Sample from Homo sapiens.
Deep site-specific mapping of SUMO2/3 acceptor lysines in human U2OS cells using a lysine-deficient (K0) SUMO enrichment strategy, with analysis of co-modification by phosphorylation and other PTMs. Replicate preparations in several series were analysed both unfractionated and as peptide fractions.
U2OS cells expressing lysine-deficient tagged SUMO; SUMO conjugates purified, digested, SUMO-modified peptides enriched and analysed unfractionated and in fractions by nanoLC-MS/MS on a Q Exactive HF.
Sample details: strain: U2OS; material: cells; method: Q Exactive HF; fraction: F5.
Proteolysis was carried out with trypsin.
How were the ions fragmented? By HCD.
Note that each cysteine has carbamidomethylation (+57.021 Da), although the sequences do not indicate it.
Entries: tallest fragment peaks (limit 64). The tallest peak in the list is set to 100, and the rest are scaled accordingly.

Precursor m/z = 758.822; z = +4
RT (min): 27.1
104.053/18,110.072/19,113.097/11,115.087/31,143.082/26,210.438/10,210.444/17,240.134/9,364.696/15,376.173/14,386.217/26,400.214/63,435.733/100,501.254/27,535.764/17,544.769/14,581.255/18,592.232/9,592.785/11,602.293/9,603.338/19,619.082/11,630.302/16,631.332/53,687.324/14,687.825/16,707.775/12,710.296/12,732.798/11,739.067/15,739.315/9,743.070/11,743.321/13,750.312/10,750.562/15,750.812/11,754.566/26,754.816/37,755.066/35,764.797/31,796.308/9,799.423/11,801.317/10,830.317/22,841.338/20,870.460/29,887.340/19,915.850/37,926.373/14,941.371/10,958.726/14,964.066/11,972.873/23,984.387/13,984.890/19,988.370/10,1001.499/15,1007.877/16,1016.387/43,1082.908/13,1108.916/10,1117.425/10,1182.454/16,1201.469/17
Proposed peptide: AALTHHPAAMSNGNMNTMGHM(ox)MEMMGSR (probable, 95%)
Molecular formula: C119H194N40O39S7
Calculated monoisotopic mass: 3031.2472 Da
Matched intensity: 82%
Protein match: Cyclic AMP-responsive element-binding protein 5 (CREB5, Q02930)
Location: 238-265
Organism: Homo sapiens
Observed mass: 3031.259 Da
Interpreted peaks: 104.053 is Imm-M | 110.072 is Imm-H | 115.087 is a2 | 143.082 is b2 | 240.134 is internal-PAA | 364.696 is b7^2 | 376.173 is internal-THH | 400.214 is b8^2 | 435.733 is b9^2 | 501.254 is b10^2 | 535.764 is b11-H2O^2 | 544.769 is b11^2 | 581.255 is y5 | 592.785 is b12-H2O^2 | 603.338 is a6 | 630.302 is b13^2 | 631.332 is b6 | 687.324 is b14^2 | 687.825 is b14^2 isotope | 707.775 is y12^2 | 710.296 is y6 | 732.798 is y13-CH4SO^2 | 754.566 is precursor-NH3^4 | 754.816 is precursor-NH3^4 isotope | 755.066 is precursor-NH3^4 2nd isotope | 764.797 is y13^2 | 799.423 is b8 | 801.317 is y22^3 | 830.317 is y14^2 | 841.338 is y7 | 870.460 is b9 | 887.340 is y15^2 | 915.850 is y16^2 | 926.373 is y25^3 | 964.066 is y26^3 | 972.873 is y17^2 | 984.387 is y18-CH4SO^2 | 984.890 is y18-CH4SO^2 isotope | 988.370 is y8 | 1001.499 is b10 | 1007.877 is y18-NH3^2 | 1016.387 is y18^2 | 1108.916 is y20-NH3^2 | 1117.425 is y20^2 | 1182.454 is y10 | 1201.469 is y22^2